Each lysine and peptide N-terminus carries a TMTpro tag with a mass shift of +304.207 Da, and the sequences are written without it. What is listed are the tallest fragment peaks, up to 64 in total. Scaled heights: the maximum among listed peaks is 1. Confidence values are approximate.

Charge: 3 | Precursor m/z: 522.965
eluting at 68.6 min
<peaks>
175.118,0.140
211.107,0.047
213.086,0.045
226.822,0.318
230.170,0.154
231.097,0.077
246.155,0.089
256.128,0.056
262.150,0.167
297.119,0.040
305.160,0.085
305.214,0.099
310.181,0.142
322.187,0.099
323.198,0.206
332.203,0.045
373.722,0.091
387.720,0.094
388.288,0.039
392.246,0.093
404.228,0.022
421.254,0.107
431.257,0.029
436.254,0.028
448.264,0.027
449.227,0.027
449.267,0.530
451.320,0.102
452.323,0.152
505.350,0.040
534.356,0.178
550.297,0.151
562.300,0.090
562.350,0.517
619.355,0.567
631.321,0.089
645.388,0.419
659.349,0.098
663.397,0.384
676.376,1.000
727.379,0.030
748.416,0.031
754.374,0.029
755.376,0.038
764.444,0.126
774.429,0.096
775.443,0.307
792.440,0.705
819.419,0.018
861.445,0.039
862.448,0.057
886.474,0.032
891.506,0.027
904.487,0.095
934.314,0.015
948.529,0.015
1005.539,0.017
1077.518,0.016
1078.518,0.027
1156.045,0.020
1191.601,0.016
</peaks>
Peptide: SGLTEVGPTVFR (confidence 99%)
Monoisotopic mass: 1565.8738 Da
Share of listed intensity explained: 72%
Cleavages seen: 10 of 11
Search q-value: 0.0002
Protein match: Branched-chain amino acid transport system substrate-binding protein (livJ, Q6MGQ1)
Protein positions: 275-286
Organism: Bdellovibrio bacteriovorus
Neutral mass: 1565.873 Da
Stretches of unproven order: P8-T9
Annotation:
y1: 175.118
int(TE-H2O): 213.086
int(TE): 231.097
int(GPT): 256.128
y2-NH3: 305.160
tag ion: 305.214
y5++: 310.181
y2: 322.187
b1: 392.246
y3-NH3: 404.228
y3: 421.254
b2-H2O: 431.257
b2: 449.267
a3: 534.356
b3: 562.350
y5: 619.355
b4-H2O: 645.388
y6-NH3: 659.349
b4: 663.397
y6: 676.376
a5: 764.444
b5-H2O: 774.429
y7: 775.443
b5: 792.440
y8-H2O: 886.474
b6: 891.506
y8: 904.487
b7: 948.529
y9: 1005.539

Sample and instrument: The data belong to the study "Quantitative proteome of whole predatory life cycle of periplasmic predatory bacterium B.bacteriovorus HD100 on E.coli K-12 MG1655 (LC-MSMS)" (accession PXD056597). This sample is of Bdellovibrio bacteriovorus HD100 origin. Conditions of this sample: strain: HD100 and K-12 MG1655; material: cell pellet; genotype: wild type; medium: Ca/HEPES buffer. Proteolytic enzyme: trypsin. What were the spectra measured on? Orbitrap Fusion Lumos.